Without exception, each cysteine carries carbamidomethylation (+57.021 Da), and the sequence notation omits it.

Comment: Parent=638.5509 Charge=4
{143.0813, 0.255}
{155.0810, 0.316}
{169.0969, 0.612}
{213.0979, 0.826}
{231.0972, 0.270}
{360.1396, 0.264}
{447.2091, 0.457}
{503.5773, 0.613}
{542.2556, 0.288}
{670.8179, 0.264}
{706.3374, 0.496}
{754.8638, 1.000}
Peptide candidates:
1. AAQEAAAATEEPALEAADEHKPHHG (confidence 0.90)
Formula: C107H163N33O40 | Calculated mass: 2550.1735 Da | Error: +0.4 ppm | Matched intensity: 94% | Bonds covered: 7 of 24 | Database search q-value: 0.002
Ions assigned:
{143.0813, 0.255} <b2>
{155.0810, 0.316} <n/a>
{169.0969, 0.612} <internal-PA>
{213.0979, 0.826} <y2>
{231.0972, 0.270} <internal-TE>
{360.1396, 0.264} <internal-TEE>
{447.2091, 0.457} <y4>
{503.5773, 0.613} <y14^3+>
{542.2556, 0.288} <b6>
{670.8179, 0.264} <y12^2+>
{706.3374, 0.496} <y13^2+>
{754.8638, 1.000} <y14^2+>

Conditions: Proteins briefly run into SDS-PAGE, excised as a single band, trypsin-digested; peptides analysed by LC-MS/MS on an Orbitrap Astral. The sample: material: biological traces on historical clothing; extract: SDS-PAGE single band, trypsin digest. Protein cleavage by trypsin. Analysis was carried out on Orbitrap Astral.